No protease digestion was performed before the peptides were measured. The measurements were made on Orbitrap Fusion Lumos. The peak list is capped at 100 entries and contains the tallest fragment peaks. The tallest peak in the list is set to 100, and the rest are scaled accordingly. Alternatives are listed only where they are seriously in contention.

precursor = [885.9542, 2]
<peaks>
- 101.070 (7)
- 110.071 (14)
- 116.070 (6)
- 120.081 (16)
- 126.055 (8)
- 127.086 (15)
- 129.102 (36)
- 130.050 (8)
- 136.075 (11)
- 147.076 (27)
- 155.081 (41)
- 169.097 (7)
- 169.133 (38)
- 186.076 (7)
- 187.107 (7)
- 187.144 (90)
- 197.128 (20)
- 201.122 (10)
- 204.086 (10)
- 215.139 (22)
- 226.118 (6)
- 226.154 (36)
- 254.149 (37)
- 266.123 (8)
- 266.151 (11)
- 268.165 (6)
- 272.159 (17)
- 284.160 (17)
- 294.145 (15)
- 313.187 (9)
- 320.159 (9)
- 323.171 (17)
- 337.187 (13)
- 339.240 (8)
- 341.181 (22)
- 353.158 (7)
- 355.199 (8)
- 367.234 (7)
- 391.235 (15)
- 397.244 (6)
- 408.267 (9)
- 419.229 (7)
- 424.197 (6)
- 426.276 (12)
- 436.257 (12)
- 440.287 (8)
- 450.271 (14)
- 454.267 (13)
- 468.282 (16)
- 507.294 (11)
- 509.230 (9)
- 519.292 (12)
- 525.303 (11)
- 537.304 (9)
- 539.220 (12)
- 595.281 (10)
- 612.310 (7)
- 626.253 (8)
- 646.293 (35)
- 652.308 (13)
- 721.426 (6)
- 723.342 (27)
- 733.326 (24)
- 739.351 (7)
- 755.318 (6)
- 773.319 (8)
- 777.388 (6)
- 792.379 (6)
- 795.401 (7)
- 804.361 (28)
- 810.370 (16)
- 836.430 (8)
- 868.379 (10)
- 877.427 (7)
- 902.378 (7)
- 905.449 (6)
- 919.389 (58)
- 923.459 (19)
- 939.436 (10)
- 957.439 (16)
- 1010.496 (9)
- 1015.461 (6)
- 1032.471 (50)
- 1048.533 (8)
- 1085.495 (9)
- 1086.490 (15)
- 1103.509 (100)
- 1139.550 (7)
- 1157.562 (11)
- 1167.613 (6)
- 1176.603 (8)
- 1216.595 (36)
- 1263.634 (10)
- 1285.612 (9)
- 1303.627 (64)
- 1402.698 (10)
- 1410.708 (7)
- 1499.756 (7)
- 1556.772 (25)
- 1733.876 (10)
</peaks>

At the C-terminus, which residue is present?
It is glutamine (Q).

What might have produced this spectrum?
TIGPVSIAIDASHQSFQ [high, 99%]

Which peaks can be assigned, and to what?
[(1103.509, "y10+"), (187.144, "a2+"), (1303.627, "y12+"), (919.389, "y8+"), (1032.471, "y9+"), (155.081, "internal GP"), (254.149, "b3-H2O+"), (1216.595, "y11+"), (646.293, "y5+"), (804.361, "y7+"), (147.076, "y1+"), (1556.772, "y15+"), (733.326, "y6+"), (215.139, "b2+"), (341.181, "internal GPVS"), (197.128, "b2-H2O+"), (284.160, "internal PVS"), (272.159, "b3+"), (120.081, "imm(F)"), (468.282, "b5+"), (294.145, "y2+"), (127.086, "internal GP-CO"), (1086.490, "y10-NH3+"), (110.071, "imm(H)"), (450.271, "b5-H2O+"), (266.151, "internal PVS-H2O"), (201.122, "internal SI"), (1402.698, "y13+"), (1285.612, "y12-H2O+"), (509.230, "y4+"), (537.304, "b6-H2O+"), (1085.495, "y10-H2O+"), (440.287, "a5+"), (130.050, "y1-NH3+"), (266.123, "internal HQ"), (187.107, "internal VS"), (367.234, "internal IGPV"), (169.097, "internal VS-H2O"), (1499.756, "y14+"), (101.070, "imm(Q)"), (353.158, "internal SHQ"), (268.165, "internal IGP"), (721.426, "b8-H2O+"), (397.244, "internal PVSI")]

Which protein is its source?
Cathepsin L-like protein (A0A6G7S618), residues 247 to 263; number of other genes with the same peptide: 1.

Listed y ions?
y1, y2, y4, y5, y6, y7, y8, y9, y10, y11, y12, y13, y14 and y15.